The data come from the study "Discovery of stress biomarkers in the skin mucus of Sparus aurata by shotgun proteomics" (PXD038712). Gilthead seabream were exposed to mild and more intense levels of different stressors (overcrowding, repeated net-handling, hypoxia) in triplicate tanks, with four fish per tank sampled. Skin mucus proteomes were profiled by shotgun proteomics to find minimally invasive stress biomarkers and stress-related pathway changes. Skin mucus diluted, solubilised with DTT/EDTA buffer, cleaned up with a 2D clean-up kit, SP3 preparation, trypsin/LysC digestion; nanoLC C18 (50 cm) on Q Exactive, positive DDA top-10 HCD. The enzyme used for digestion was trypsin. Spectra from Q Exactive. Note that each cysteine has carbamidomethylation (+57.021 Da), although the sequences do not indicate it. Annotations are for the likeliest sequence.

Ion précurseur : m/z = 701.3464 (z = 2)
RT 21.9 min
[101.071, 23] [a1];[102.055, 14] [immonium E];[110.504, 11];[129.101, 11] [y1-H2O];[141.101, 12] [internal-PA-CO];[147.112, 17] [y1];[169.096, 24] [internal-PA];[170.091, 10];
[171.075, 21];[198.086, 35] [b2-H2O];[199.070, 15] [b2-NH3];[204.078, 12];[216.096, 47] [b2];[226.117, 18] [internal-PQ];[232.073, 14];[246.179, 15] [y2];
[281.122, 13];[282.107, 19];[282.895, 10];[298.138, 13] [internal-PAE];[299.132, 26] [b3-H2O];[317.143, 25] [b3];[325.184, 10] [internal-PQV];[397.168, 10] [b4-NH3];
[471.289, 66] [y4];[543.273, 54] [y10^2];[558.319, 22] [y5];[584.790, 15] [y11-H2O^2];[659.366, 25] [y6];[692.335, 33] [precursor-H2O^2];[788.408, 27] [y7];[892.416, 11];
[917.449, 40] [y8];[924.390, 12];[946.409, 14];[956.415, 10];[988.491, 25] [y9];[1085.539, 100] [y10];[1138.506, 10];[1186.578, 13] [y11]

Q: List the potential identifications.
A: QSTPAEETSPQVK (almost certain)

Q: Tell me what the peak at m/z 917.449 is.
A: The peak at m/z 917.449 belongs to y8, i.e. the last 8 residues (EETSPQVK), charge 1+.

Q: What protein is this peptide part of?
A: LIM domain and actin-binding protein 1-like (LOC115584052, A0A671YEX2), residues 394 to 406.